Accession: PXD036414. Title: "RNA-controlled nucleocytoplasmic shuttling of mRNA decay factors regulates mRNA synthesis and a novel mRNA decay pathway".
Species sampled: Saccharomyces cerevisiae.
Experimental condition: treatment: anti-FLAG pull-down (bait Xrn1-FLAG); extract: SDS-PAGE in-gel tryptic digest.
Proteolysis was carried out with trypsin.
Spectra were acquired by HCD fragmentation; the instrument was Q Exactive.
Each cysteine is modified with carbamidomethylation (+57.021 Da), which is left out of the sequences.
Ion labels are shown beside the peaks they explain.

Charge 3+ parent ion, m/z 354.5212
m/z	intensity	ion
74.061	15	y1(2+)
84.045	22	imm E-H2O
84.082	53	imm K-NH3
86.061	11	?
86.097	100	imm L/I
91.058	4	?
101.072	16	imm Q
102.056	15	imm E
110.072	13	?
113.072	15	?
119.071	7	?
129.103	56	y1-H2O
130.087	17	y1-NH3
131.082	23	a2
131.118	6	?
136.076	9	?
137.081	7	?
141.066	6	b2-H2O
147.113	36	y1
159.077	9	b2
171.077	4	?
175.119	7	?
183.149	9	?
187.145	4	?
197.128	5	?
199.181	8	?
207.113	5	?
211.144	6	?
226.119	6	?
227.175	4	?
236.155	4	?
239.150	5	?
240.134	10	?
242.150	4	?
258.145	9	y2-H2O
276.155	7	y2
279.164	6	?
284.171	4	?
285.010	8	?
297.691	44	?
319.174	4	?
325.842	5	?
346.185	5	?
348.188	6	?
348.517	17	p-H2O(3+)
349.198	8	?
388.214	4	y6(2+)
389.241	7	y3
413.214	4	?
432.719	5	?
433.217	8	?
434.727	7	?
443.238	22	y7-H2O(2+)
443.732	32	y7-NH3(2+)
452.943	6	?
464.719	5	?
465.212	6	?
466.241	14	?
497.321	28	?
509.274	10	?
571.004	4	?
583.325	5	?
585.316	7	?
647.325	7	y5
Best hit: GTQKEELEK
Confidence: 99%
PTMs: none | Theoretical neutral mass: 1060.5401 Da | Bonds covered: 6 of 8 | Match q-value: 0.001 | Residues whose order the peaks leave open: G1-T2